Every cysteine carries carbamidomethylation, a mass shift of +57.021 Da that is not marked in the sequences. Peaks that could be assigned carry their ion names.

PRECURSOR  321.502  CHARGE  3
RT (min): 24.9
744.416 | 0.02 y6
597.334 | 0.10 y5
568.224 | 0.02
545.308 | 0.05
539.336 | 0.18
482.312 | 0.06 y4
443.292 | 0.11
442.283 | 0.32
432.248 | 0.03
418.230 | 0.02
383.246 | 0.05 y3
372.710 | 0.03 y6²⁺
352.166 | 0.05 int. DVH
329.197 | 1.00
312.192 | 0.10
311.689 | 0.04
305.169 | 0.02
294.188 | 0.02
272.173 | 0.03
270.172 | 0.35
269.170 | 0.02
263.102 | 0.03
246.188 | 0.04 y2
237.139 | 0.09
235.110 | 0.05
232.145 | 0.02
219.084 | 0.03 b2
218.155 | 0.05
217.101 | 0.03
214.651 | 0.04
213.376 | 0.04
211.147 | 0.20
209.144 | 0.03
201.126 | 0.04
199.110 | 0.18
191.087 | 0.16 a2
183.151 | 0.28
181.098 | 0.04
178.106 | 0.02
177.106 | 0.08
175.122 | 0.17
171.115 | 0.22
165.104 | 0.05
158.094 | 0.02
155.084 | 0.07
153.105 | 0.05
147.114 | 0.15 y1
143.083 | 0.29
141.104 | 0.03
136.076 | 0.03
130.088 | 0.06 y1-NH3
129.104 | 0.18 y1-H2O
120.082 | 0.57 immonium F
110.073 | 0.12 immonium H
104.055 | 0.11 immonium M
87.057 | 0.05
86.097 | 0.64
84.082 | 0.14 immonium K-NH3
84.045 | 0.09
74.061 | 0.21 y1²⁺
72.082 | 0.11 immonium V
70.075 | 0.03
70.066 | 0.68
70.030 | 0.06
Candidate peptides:
1. SMFDVHVK | moderate, 75%
Neutral mass: 961.484 Da

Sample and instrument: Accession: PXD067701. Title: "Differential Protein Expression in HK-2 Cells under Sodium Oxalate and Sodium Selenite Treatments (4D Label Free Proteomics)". Source organism: Homo sapiens. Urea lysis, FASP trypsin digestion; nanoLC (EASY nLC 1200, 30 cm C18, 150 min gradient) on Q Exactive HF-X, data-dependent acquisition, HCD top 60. Sample details: strain: HK-2; material: cells. Digestion protease: trypsin. The data were collected using HCD fragmentation.